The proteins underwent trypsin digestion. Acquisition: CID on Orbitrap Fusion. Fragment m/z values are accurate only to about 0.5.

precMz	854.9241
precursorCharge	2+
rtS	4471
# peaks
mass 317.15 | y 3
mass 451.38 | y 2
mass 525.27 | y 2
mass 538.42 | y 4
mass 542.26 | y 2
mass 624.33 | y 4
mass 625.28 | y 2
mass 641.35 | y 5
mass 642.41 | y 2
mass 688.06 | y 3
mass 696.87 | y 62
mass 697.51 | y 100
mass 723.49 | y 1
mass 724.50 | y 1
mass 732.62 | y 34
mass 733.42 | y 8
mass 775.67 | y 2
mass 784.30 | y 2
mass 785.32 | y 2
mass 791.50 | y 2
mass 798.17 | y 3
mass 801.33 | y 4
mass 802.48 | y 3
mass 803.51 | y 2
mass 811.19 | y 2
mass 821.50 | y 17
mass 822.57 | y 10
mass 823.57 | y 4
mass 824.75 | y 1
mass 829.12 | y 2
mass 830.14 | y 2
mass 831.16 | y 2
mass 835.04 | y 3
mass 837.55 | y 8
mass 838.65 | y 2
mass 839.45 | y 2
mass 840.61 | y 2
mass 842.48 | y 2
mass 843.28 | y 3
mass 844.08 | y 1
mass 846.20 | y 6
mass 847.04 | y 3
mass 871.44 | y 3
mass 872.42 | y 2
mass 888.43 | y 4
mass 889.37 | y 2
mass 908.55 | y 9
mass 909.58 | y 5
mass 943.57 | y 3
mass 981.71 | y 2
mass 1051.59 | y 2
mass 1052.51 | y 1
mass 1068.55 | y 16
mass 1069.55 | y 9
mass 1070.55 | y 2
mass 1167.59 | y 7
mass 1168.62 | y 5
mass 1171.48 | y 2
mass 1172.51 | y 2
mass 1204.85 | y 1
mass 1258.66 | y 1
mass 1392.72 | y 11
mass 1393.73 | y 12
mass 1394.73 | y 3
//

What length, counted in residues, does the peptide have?
Its length is 14 residues.

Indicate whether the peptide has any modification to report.
Yes. To be listed: carbamidomethylation on C8 and a TMTpro tag on K14.

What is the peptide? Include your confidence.
NMAPGAVC(+57.02)SPGESK(+304.21)
Assignment confidence: almost certain

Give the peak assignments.
b3: 317.15
y1: 451.38
b6-NH3: 525.27
y2: 538.42
b6: 542.26
b7-NH3: 624.33
b7-NH3 iso1: 625.28
b7: 641.35
b7 iso1: 642.41
y11++: 696.87
y12++: 732.62
b8-NH3: 784.30
y13++: 798.17
b8: 801.33
y5: 821.50
y5 iso1: 822.57
b9-NH3: 871.44
b9-NH3 iso1: 872.42
b9: 888.43
b9 iso1: 889.37
y6: 908.55
y6 iso1: 909.58
y7-NH3: 1051.59
y7-NH3 iso1: 1052.51
y7: 1068.55
y7 iso1: 1069.55
y8: 1167.59
y8 iso1: 1168.62
b12: 1171.48
y11: 1392.72
y11 iso1: 1393.73